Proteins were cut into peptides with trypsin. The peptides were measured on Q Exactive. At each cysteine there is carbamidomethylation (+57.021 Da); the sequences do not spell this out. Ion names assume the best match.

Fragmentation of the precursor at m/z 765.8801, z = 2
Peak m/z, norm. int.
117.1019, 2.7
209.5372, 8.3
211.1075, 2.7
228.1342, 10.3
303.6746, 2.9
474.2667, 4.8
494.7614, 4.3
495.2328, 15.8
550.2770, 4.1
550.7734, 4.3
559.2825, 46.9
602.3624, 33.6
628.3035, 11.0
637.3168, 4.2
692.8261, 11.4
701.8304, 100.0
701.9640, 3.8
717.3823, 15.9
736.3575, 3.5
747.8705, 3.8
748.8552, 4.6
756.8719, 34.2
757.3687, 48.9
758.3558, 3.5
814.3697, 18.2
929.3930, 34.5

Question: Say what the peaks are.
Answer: 602.3624 = y5; 717.3823 = y6 +D; 494.7614 = y8(2+) +RD; 559.2825 = y9(2+) +E; 228.1342 = b2 +VQ; 814.3697 = b7; 929.3930 = b8 +D; 628.3035 = b11(2+) +GLR; 692.8261 = b12(2+) +E; 550.2770 = y9-H2O(2+); 550.7734 = y9-NH3(2+); 211.1075 = b2-NH3; 756.8719 = precursor-H2O(2+); 757.3687 = precursor-NH3(2+)

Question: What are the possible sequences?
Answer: VQADERDDGLREK (0.99)

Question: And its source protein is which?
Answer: Small ribosomal subunit protein uS5 (rpsE, A0A095H349, Burkholderia cepacia), residues 8 to 20; the same sequence is also encoded elsewhere (other genes: 1).

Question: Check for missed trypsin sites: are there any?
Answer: 2 missed: after R6 and R11.

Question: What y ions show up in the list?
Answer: y5, y6, y8 and y9.